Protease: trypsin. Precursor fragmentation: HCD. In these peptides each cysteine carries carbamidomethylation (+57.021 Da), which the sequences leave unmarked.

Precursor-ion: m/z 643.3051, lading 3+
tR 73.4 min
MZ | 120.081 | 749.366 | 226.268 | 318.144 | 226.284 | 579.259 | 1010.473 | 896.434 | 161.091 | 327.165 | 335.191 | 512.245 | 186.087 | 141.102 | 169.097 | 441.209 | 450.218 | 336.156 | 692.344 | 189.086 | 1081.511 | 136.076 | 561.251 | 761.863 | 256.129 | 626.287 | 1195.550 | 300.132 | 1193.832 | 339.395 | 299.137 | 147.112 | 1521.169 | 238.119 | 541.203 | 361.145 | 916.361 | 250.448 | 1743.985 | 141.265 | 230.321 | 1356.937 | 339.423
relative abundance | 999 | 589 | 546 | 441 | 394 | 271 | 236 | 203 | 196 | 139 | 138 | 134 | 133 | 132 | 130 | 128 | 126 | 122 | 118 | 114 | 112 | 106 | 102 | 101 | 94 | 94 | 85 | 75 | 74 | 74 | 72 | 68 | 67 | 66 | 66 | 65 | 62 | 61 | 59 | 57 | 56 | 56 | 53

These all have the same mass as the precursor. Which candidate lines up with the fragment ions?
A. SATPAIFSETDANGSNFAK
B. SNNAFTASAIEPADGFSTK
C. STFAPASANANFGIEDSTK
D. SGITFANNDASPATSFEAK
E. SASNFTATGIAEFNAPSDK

C, sequence STFAPASANANFGIEDSTK.

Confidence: 99%
Labelled peaks: y(1) 147.112, y(3) 335.191, y(4) 450.218, y(5) 579.259, y(6) 692.344, y(7) 749.366, y(8) 896.434, y(9) 1010.473, y(10) 1081.511, y(11) 1195.550, b(2) 189.086, b(3) 336.156, y(5)-H2O 561.251, b(3)-H2O 318.144, a(2) 161.091, int(AP-CO) 141.102, int(AP) 169.097, int(AN) 186.087, int(PAS-H2O) 238.119, int(PAS) 256.129, int(NAN) 300.132, int(APAS) 327.165, int(PASAN) 441.209, int(PASANA) 512.245, imm. F 120.081